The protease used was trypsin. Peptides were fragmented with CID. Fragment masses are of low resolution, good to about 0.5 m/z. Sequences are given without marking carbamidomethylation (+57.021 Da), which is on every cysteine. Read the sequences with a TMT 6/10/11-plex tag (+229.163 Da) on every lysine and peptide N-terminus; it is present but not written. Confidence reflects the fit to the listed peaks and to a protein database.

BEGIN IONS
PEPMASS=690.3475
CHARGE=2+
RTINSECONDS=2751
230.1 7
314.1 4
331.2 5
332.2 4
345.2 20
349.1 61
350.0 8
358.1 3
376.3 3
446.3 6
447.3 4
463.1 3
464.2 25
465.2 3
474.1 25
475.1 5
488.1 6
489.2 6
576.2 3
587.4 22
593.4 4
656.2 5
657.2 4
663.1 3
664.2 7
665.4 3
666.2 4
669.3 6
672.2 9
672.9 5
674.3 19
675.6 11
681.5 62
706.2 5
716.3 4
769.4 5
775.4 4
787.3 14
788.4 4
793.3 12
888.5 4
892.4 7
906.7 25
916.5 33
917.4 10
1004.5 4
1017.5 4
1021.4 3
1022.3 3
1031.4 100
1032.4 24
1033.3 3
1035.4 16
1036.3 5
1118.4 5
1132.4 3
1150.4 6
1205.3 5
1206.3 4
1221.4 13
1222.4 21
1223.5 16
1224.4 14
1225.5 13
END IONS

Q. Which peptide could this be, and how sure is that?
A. DELSLEDSSR [confident]

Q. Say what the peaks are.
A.
349.1  y3
464.2  y4
706.2  y6
793.3  y7
1035.4  y9
345.2  b1
474.1  b2
587.4  b3
674.3  b4
787.3  b5
916.5  b6
1031.4  b7
1118.4  b8
331.2  y3-H2O
576.2  y5-NH3
775.4  y7-H2O
1017.5  y9-H2O
656.2  b4-H2O
769.4  b5-H2O
681.5  precursor-H2O(2+)
350.0  y3 M+1
465.2  y4 M+1
475.1  b2 M+1
788.4  b5 M+1
917.4  b6 M+1
1032.4  b7 M+1
1036.3  y9 M+1

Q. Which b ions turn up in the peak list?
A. b1, b2, b3, b4, b5, b6, b7 and b8.

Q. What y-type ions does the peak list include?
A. y3, y4, y6, y7 and y9.

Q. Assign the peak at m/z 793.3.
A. Peak m/z 793.3 -> y7: the last 7 residues (SLEDSSR), charge 1+.

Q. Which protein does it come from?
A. Stromal interaction molecule 2 (Stim2, P83093, Mus musculus), residues 628 to 637.